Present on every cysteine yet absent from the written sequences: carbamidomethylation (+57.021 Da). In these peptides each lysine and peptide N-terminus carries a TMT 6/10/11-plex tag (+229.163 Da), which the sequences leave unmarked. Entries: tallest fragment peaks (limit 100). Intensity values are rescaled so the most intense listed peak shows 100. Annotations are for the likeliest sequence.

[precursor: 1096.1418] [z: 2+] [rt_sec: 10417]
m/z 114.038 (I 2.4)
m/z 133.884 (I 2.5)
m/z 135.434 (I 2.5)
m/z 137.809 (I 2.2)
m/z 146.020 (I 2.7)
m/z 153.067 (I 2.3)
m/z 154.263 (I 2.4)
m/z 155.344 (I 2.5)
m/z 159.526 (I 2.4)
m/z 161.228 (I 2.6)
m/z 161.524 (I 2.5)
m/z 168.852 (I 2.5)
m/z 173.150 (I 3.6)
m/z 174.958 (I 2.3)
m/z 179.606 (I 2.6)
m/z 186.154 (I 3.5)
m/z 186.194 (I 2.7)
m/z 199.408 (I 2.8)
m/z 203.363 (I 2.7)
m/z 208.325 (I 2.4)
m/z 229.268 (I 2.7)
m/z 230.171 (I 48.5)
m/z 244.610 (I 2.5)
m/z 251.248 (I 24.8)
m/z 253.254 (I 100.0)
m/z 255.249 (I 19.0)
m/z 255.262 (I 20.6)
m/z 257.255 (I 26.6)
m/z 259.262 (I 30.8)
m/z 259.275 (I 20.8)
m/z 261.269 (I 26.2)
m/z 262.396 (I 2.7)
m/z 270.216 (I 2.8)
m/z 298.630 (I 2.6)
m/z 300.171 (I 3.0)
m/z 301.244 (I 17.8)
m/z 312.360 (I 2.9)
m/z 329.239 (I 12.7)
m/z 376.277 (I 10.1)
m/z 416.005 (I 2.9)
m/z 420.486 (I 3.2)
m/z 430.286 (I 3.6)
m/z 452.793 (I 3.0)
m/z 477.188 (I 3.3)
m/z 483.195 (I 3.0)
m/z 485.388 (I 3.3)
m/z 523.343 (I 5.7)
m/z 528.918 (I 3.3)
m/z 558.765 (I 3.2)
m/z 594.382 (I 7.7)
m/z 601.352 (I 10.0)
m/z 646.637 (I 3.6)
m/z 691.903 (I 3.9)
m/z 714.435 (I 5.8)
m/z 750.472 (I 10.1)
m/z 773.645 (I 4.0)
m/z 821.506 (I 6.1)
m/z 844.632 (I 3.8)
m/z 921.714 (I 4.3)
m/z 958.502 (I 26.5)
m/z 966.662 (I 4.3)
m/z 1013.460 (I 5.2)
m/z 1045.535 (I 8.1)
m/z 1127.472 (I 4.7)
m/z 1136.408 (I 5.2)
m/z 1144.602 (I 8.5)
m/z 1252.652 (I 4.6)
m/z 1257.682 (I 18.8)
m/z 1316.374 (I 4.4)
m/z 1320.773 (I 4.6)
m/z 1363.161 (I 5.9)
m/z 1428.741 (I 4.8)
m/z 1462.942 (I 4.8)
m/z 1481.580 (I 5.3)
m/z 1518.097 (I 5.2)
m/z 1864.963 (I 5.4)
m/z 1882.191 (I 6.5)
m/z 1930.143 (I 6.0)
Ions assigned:
376.277  y(1)
523.343  y(2)
594.382  y(3)
750.472  y(5)
821.506  y(6)
329.239  b(1)
430.286  b(2)
601.352  b(5)
714.435  b(6)
958.502  b(8)
1045.535  b(9)
1144.602  b(10)
1257.682  b(11)
301.244  a(1)
230.171  tag ion
Interpretation: VTGGGLEDSVLIAGVAFK - firm
Molecular formula: C94[13C]8H169N21[15N]2O29 | Precursor mass error: +1.1 ppm | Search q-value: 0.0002 | Protein match: T-complex protein 1 subunit eta (MGAL_10B032682, A0A8B6BET1) | Protein's organism: Mytilus galloprovincialis

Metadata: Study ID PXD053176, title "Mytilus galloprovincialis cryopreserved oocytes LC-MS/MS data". The sample originates from Mytilus galloprovincialis. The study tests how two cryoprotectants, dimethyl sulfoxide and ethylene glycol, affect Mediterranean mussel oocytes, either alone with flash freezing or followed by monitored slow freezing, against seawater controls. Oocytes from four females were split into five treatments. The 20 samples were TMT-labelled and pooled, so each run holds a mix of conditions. Conditions of this sample: material: oocytes; multiplexed conditions: seawater control, DMSO 1.5 M, ethylene glycol 1.5 M, each cryoprotectant with flash freezing or monitored slow freezing; fraction: 6. Digestion of the proteins employed trypsin. Instrument of acquisition: LTQ Orbitrap Elite.